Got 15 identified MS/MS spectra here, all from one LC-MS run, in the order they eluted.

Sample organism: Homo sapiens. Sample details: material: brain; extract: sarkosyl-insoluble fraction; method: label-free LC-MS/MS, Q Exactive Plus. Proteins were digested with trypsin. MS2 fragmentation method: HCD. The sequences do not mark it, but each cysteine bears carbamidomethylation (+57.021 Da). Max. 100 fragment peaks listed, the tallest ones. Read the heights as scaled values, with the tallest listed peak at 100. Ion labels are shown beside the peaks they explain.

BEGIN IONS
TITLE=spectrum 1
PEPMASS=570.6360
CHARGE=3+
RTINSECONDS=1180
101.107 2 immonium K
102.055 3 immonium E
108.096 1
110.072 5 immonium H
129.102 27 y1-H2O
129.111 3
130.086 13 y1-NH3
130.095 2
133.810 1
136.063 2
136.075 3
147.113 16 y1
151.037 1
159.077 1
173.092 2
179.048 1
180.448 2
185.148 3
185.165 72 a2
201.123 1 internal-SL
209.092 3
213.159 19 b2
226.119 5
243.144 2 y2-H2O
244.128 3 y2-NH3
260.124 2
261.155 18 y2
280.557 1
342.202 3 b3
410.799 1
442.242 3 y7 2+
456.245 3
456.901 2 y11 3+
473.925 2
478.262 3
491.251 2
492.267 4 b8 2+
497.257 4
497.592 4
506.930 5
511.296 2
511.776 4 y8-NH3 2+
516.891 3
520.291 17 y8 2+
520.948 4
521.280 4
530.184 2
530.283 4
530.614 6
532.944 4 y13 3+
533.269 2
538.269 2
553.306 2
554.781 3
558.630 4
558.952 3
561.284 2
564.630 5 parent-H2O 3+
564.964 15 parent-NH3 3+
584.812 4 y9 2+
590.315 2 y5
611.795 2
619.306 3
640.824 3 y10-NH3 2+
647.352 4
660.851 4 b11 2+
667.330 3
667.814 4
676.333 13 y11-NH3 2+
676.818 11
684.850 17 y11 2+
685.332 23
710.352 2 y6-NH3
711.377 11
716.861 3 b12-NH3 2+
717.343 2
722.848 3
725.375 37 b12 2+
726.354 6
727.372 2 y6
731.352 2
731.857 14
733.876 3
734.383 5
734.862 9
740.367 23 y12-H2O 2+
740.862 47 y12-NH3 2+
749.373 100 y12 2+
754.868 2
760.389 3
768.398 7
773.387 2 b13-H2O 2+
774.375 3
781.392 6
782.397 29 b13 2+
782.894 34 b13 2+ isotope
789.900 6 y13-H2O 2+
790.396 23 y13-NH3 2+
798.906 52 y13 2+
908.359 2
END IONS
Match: LVEAEERRHSLENK (99%)
Mods: none
Error: +0.3 ppm
Backbone bonds with an ion: 11 of 13
Protein's organism: Homo sapiens
Measured neutral mass: 1708.886 Da

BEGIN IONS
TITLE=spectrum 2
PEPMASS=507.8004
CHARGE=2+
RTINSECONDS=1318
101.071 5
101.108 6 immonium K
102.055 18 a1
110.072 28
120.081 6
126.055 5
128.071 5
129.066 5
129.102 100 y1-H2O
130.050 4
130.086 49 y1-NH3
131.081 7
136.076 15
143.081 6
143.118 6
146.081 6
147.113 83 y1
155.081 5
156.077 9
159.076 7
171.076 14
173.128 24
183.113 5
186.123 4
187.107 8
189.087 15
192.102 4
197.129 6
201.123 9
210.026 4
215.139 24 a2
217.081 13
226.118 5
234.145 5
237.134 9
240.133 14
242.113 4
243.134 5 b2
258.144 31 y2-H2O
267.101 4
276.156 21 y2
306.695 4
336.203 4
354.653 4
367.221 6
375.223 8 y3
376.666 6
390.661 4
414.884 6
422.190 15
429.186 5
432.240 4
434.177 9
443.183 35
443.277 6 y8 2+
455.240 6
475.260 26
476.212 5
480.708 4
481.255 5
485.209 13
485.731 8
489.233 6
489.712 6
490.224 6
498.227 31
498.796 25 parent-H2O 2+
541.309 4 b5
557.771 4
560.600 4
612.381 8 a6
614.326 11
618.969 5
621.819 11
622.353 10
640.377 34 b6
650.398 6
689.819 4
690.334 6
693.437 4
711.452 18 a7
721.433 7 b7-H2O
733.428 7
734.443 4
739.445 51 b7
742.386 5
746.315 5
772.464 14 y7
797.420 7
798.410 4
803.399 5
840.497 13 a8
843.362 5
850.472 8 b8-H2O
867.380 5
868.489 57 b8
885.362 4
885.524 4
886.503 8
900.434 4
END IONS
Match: EIARAVVEK (99%)
Mods: none
Error: -0.7 ppm
Backbone bonds with an ion: 6 of 8
Protein's organism: Homo sapiens
Measured neutral mass: 1013.586 Da

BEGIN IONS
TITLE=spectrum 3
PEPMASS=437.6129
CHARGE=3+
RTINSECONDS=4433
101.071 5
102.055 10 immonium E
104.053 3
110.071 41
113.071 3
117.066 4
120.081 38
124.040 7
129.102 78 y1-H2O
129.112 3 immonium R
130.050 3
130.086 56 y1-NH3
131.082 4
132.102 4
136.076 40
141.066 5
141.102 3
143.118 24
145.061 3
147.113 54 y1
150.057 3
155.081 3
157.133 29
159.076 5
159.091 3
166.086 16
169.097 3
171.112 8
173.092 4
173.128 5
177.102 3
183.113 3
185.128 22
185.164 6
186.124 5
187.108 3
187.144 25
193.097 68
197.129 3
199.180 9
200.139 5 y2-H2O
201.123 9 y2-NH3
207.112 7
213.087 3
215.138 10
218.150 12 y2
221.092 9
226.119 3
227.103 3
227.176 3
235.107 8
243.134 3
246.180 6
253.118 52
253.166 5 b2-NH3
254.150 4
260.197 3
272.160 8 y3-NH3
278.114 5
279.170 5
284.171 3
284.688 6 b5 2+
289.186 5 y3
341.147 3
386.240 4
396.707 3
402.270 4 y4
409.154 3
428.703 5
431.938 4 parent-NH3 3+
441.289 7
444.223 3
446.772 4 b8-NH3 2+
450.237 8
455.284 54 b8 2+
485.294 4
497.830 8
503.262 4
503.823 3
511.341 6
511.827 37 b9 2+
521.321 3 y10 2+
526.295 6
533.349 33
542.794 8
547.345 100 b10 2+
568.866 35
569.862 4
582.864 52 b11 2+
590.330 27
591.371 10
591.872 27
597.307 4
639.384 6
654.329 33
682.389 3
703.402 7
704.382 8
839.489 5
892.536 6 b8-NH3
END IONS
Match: LRAARLVEIAAK (99%)
Mods: none
Error: -1.9 ppm
Backbone bonds with an ion: 6 of 11
Protein's organism: Homo sapiens
Measured neutral mass: 1309.817 Da

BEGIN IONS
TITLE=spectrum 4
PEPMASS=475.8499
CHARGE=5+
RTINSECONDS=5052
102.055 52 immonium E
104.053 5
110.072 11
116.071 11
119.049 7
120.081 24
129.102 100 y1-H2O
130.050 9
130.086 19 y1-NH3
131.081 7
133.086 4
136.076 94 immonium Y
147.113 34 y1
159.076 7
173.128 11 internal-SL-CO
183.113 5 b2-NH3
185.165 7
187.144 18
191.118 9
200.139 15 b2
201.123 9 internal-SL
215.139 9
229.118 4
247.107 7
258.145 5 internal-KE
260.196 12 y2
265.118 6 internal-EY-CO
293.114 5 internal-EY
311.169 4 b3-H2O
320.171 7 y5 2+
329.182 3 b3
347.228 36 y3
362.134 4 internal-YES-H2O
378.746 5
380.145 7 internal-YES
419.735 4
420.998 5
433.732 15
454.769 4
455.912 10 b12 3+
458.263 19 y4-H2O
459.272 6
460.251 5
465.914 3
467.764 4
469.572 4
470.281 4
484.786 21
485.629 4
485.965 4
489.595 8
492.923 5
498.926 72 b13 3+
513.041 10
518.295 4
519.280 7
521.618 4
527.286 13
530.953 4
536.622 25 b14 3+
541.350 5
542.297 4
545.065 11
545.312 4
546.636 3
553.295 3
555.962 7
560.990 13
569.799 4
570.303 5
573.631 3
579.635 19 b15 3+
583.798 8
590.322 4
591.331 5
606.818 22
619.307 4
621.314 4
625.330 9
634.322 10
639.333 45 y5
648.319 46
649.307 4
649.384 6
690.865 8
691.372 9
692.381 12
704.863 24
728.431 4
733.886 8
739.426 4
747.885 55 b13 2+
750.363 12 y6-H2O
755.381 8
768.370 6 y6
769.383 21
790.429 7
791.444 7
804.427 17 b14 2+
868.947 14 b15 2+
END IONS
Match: AKEEERPQIRGAELEYESLK (90%)
Mods: none
Error: +0.1 ppm
Backbone bonds with an ion: 9 of 19
Protein's organism: Homo sapiens
Measured neutral mass: 2374.213 Da

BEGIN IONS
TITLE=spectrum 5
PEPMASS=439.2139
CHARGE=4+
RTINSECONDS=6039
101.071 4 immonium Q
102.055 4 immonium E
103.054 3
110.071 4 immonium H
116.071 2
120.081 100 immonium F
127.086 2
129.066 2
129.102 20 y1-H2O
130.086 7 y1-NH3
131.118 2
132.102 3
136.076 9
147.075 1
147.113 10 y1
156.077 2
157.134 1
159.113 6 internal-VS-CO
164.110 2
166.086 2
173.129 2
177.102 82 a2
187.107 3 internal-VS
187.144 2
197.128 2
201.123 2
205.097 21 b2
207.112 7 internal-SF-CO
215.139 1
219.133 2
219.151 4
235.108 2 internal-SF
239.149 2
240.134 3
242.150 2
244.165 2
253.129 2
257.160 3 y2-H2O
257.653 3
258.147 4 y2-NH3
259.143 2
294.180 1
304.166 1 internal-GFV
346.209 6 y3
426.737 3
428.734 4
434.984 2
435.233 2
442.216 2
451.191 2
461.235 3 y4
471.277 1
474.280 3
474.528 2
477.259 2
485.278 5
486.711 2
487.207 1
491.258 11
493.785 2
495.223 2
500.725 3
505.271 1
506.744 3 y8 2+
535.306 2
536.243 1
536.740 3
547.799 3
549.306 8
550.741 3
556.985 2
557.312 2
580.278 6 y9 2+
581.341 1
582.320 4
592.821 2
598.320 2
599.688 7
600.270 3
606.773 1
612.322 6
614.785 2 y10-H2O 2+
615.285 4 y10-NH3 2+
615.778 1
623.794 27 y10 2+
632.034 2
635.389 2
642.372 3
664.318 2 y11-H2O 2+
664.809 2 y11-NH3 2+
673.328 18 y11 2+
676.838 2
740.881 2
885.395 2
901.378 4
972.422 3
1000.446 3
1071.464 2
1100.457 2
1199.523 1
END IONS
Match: GFGFVSFERHEDAQK (99%)
Mods: none
Error: +2.6 ppm
Backbone bonds with an ion: 8 of 14
Measured neutral mass: 1752.826 Da

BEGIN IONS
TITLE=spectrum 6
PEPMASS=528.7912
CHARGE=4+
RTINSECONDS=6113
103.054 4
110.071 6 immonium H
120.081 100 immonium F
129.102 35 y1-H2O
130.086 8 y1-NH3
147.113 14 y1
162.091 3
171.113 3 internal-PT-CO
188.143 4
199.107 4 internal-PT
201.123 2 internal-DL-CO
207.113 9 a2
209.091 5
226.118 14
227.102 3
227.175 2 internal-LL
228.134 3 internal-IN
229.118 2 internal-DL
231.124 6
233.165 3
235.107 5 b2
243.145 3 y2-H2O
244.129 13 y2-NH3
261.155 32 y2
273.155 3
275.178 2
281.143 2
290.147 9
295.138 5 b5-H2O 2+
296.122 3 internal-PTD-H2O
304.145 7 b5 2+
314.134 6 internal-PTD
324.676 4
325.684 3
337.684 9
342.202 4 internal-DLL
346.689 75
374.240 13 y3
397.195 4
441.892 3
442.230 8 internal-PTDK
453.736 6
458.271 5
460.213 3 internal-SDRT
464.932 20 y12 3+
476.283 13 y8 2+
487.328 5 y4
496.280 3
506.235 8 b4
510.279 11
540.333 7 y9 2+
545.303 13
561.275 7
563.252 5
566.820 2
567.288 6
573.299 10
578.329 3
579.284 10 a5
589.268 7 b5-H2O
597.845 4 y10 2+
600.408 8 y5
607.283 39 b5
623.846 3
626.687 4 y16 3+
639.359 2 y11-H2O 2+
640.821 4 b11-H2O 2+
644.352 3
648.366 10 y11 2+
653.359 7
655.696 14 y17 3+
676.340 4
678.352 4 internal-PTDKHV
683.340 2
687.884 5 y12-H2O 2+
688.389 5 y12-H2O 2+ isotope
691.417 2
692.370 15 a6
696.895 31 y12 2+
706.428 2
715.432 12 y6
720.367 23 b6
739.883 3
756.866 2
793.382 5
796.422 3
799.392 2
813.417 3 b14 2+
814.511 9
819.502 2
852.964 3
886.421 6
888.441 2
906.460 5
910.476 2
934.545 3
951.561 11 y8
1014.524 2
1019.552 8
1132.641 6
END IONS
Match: FSDRTIPTDKHVDLLINK (99%)
Mods: none
Error: -0.9 ppm
Backbone bonds with an ion: 15 of 17
Protein's organism: Homo sapiens
Measured neutral mass: 2111.136 Da

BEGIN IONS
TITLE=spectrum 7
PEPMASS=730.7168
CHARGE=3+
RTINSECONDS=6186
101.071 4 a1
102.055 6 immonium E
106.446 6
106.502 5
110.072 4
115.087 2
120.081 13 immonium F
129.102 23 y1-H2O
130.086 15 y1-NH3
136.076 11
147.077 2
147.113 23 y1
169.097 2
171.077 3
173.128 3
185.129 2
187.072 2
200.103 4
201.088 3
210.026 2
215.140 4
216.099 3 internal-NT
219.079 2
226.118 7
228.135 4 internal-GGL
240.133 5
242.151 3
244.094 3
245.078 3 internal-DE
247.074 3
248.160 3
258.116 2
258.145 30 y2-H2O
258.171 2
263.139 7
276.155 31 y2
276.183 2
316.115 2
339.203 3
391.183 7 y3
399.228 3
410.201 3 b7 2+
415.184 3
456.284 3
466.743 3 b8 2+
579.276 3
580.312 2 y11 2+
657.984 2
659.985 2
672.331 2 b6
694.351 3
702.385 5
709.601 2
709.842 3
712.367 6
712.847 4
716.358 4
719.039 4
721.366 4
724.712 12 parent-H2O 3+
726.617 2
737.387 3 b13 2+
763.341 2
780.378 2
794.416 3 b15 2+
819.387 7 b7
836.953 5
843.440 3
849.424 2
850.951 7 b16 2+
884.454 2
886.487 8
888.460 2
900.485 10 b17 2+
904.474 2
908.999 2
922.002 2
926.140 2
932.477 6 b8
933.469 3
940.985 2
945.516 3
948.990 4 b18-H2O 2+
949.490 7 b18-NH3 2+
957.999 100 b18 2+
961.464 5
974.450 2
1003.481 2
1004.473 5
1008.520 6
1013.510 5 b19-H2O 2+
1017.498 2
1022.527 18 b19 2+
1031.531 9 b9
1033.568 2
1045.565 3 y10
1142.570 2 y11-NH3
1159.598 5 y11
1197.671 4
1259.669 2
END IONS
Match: QMRQGAFLVNTARGGLVDEK (98%)
Mods: none
Error: -4.1 ppm
Backbone bonds with an ion: 11 of 19
Protein's organism: Homo sapiens
Measured neutral mass: 2189.129 Da

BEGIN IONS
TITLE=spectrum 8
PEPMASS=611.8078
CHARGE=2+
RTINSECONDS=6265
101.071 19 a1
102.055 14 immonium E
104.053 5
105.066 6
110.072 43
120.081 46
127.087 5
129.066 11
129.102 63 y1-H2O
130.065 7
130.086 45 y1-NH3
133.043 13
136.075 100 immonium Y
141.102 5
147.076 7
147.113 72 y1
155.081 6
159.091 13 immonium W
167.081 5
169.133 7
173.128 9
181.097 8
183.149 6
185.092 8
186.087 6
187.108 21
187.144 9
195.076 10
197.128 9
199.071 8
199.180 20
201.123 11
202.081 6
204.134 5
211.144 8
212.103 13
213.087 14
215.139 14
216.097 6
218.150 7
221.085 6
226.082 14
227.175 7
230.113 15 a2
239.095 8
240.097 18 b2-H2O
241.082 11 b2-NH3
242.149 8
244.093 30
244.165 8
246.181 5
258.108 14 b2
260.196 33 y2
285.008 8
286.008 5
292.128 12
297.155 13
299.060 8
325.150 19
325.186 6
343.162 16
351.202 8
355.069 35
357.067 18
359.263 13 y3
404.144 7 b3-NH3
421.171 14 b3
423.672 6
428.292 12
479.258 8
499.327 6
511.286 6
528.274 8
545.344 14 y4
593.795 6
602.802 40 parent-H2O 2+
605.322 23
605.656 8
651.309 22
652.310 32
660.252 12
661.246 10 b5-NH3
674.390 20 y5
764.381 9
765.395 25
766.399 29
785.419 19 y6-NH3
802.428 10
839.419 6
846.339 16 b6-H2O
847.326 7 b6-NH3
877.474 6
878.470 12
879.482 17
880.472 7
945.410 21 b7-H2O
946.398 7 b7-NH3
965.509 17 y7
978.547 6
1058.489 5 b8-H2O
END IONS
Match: QEYQEWVIK (99%)
Mods: none
Error: -1.6 ppm
Backbone bonds with an ion: 7 of 8
Protein's organism: Homo sapiens
Measured neutral mass: 1221.601 Da
Probably co-isolated: ENVLIGDGAGFK [z=2] - 244.093 = b2 | 343.162 = b3 | 351.202 = y3 | 479.258 = y5 | 651.309 = y7 | 877.474 = y9

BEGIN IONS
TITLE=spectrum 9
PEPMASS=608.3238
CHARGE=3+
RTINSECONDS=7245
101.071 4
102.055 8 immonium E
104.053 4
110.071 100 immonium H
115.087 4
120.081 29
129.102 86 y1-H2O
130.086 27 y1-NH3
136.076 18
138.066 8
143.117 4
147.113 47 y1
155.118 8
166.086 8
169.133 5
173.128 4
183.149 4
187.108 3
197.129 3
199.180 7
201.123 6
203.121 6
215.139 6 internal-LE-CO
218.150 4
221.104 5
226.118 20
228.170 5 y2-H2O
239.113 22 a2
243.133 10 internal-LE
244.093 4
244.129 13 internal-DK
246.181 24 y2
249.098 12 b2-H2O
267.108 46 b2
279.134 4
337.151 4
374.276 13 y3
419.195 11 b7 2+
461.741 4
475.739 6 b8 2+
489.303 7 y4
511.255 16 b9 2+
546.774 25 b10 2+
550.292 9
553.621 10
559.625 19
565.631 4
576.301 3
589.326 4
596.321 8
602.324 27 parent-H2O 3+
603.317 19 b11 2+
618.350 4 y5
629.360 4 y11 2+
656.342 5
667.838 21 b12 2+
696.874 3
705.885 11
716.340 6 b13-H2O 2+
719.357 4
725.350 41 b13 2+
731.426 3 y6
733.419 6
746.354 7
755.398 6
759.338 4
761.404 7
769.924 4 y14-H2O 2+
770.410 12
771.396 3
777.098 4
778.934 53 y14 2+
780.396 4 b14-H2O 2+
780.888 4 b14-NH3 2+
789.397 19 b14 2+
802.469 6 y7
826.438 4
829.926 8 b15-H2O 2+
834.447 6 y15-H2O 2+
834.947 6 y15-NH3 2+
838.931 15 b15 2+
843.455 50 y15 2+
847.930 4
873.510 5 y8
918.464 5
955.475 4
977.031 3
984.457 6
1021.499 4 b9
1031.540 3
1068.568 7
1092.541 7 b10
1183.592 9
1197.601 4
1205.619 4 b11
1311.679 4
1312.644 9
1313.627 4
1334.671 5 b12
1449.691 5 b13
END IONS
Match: HEGLERDLAALEDKVK (99%)
Mods: none
Error: -4.9 ppm
Backbone bonds with an ion: 12 of 15
Protein's organism: Homo sapiens
Measured neutral mass: 1821.950 Da

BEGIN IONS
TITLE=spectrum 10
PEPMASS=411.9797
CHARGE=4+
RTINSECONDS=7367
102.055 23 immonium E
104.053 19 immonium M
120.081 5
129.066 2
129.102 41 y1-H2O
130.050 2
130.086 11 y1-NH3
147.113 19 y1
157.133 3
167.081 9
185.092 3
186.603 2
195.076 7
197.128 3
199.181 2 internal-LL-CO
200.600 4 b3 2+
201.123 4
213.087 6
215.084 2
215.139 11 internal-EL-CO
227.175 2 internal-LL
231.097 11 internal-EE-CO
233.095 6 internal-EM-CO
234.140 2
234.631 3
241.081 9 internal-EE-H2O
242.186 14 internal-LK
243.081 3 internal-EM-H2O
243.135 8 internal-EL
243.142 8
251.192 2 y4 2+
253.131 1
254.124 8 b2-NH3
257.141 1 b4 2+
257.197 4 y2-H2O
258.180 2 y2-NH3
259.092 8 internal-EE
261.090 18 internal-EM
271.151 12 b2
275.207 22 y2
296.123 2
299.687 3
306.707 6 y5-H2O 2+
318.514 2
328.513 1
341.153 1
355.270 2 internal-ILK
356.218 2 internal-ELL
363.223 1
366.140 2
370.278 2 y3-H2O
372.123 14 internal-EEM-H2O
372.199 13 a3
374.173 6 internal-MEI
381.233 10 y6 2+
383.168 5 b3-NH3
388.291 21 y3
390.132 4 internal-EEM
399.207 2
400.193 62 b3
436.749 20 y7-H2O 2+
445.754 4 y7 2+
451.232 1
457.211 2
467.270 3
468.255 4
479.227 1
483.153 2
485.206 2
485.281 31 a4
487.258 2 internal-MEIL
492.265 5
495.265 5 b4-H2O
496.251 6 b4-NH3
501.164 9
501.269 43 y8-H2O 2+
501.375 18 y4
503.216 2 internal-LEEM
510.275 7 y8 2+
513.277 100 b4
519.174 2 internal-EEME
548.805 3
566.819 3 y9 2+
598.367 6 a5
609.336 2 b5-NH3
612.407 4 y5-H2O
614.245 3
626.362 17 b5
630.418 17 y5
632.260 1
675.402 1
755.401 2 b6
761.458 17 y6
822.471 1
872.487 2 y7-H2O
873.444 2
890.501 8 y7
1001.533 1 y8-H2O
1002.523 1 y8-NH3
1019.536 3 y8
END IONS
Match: NRELLEEMEILKK (99%)
Mods: none
Error: -1.2 ppm
Backbone bonds with an ion: 11 of 12
Protein's organism: Homo sapiens
Measured neutral mass: 1643.890 Da

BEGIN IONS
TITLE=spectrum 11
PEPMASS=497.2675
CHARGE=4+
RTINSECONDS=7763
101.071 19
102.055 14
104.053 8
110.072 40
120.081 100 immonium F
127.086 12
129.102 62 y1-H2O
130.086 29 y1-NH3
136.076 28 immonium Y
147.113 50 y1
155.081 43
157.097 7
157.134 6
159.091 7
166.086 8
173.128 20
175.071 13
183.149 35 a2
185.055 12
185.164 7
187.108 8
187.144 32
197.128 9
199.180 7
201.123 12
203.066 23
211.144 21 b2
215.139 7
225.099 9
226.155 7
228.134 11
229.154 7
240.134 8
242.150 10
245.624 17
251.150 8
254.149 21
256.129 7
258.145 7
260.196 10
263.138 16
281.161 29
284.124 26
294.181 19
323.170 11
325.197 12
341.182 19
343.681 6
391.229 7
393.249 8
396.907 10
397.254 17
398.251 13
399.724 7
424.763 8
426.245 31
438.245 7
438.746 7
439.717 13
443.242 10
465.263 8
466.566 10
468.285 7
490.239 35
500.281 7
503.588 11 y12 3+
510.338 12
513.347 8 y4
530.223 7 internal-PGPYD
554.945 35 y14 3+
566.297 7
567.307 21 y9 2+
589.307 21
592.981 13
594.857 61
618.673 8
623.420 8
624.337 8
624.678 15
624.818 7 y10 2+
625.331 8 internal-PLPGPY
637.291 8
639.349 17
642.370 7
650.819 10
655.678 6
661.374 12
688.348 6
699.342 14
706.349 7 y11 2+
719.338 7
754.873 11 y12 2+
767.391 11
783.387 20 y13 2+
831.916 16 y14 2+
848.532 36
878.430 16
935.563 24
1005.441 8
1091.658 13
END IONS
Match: LPLPGPYDSRDDFPLRK (98%)
Mods: none
Error: +1.9 ppm
Backbone bonds with an ion: 9 of 16
Protein's organism: Homo sapiens
Measured neutral mass: 1985.041 Da
Probably co-isolated: DSVPGVSPQLLHIK [z=3] - 203.066 = b2 | 260.196 = y2 | 397.254 = y3 | 510.338 = y4 | 623.420 = y5 | 848.532 = y7 | 935.563 = y8 | 1091.658 = y10

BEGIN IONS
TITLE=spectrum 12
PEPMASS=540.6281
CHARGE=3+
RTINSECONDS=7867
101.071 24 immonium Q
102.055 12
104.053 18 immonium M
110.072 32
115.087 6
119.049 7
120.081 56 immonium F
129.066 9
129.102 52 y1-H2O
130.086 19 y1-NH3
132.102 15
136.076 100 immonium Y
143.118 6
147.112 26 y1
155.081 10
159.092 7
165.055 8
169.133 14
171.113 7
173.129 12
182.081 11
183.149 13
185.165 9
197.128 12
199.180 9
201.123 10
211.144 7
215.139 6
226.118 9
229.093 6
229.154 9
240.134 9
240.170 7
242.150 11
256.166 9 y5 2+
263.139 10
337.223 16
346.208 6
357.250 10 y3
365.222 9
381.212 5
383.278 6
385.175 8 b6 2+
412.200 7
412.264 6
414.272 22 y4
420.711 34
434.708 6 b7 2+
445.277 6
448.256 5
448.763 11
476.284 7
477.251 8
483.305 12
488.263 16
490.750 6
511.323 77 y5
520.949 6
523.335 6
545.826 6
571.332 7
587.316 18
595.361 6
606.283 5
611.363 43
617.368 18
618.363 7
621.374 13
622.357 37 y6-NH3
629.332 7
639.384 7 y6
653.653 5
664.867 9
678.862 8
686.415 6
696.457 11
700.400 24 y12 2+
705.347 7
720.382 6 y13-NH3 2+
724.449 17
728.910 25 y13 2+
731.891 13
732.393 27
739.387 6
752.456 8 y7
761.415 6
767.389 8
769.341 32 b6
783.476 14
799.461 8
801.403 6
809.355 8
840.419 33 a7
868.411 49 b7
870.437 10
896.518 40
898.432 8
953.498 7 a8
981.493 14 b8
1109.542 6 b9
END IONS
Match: YGMRFNVIQPGPIK (99%)
Mods: none
Error: -1.8 ppm
Backbone bonds with an ion: 9 of 13
Protein's organism: Homo sapiens
Measured neutral mass: 1618.862 Da

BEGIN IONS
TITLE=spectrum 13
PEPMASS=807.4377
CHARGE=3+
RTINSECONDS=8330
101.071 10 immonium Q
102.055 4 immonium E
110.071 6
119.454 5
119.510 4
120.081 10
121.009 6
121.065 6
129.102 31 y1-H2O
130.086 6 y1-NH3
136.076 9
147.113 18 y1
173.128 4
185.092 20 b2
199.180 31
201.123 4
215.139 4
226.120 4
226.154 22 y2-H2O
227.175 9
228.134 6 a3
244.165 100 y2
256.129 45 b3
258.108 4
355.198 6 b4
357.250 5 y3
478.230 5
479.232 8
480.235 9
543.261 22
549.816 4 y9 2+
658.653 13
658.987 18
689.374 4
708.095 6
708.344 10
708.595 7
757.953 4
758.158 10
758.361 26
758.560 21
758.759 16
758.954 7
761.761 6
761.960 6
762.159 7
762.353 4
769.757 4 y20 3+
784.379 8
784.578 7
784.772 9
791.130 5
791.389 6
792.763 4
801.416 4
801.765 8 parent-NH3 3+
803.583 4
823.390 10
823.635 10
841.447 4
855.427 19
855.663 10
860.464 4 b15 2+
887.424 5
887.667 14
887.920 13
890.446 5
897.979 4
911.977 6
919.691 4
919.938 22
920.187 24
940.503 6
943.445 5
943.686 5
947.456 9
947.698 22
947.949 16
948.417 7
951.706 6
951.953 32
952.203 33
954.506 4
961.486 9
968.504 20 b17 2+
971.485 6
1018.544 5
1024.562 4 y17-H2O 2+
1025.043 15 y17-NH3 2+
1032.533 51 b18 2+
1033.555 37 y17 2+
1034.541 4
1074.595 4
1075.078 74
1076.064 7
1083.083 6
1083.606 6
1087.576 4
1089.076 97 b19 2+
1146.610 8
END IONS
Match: (+42.01)-AAAVPQRAWTVEQLRSEQLPK (90%)
Mods: acetylation on the N-terminus
Error: -2.4 ppm
Backbone bonds with an ion: 10 of 20
Protein's organism: Homo sapiens
Measured neutral mass: 2419.291 Da

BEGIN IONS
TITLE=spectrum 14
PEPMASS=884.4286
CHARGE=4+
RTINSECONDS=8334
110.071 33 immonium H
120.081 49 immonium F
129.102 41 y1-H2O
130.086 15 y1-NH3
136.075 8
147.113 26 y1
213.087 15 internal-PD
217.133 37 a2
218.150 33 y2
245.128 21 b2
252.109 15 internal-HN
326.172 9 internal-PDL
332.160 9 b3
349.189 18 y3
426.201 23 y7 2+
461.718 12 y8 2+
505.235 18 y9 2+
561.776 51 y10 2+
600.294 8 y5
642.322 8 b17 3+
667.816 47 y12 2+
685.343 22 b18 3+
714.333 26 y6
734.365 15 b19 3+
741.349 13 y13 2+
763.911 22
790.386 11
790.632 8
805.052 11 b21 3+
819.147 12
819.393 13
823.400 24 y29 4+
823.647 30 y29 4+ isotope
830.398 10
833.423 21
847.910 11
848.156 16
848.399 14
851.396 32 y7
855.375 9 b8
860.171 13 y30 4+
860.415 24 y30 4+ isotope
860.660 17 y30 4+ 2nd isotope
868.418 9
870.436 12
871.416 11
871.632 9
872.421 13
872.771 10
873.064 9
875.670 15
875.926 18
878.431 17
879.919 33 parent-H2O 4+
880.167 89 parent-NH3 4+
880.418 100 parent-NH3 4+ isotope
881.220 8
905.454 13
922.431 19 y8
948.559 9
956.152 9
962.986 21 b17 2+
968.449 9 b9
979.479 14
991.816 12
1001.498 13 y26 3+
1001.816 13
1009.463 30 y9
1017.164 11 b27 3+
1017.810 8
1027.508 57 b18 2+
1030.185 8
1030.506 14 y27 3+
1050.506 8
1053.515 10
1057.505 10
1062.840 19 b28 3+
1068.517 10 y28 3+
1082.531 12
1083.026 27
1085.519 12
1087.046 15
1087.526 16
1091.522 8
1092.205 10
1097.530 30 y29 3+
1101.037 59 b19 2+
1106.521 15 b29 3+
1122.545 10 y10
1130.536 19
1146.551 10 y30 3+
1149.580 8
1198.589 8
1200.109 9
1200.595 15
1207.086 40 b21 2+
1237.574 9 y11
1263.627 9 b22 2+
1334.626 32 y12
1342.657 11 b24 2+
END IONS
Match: PFSNSHNALKLRFPAEDEFPDLSAHNNHMAK (99%)
Mods: none
Error: -1.3 ppm
Backbone bonds with an ion: 21 of 30
Protein's organism: Homo sapiens
Measured neutral mass: 3533.685 Da

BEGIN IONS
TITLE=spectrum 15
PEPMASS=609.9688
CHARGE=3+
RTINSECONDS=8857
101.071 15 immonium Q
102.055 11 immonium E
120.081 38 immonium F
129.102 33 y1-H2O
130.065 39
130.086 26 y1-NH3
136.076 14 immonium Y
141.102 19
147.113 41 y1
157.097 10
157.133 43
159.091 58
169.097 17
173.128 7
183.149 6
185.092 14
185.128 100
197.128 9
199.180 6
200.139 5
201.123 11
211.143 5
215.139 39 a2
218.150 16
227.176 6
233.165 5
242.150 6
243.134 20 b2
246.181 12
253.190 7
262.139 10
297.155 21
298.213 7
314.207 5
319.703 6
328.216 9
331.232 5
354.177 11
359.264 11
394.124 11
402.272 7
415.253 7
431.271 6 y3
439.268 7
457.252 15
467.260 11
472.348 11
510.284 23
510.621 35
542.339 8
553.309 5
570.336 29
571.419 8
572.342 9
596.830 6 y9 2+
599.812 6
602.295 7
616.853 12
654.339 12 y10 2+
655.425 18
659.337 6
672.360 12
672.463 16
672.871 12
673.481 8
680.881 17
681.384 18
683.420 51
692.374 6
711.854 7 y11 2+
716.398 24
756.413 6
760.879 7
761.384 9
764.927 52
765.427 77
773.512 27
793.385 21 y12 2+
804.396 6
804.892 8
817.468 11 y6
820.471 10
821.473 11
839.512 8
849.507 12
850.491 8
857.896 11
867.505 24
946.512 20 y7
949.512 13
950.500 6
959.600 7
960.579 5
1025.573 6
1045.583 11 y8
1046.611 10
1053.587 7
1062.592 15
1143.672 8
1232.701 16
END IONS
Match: IEYDDFVECLLRQK (99%)
Mods: only the fixed ones
Error: -1.5 ppm
Backbone bonds with an ion: 9 of 13
Protein's organism: Homo sapiens
Measured neutral mass: 1826.885 Da